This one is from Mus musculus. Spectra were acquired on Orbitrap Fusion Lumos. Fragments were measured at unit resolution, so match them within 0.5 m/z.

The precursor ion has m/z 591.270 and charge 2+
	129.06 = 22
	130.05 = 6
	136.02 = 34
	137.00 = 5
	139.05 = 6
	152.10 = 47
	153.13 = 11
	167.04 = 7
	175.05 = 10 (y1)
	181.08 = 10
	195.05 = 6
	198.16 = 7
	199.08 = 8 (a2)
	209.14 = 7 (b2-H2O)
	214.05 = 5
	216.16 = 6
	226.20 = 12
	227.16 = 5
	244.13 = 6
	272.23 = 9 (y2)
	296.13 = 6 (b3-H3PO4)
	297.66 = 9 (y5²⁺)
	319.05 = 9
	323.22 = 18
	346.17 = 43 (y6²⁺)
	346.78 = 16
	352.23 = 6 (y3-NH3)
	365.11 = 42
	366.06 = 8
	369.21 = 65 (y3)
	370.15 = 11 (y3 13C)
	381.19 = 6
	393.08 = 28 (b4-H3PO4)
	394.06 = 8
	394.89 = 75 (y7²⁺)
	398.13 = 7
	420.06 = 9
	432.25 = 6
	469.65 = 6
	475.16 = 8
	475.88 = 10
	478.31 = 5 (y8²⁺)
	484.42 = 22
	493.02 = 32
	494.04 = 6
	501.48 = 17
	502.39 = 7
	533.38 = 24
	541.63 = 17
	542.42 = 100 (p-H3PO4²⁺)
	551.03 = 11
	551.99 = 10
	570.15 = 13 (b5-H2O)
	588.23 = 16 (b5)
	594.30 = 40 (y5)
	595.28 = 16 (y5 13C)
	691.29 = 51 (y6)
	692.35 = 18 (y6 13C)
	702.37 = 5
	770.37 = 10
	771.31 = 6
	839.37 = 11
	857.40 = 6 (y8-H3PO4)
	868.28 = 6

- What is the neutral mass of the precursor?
  Take the m/z, subtract 1.00728, multiply what remains by 2, and you get 1180.525 Da.

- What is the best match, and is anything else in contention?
  (-17.03)-QDS(+79.97)PPPKPPR
Confidence: confident, 99%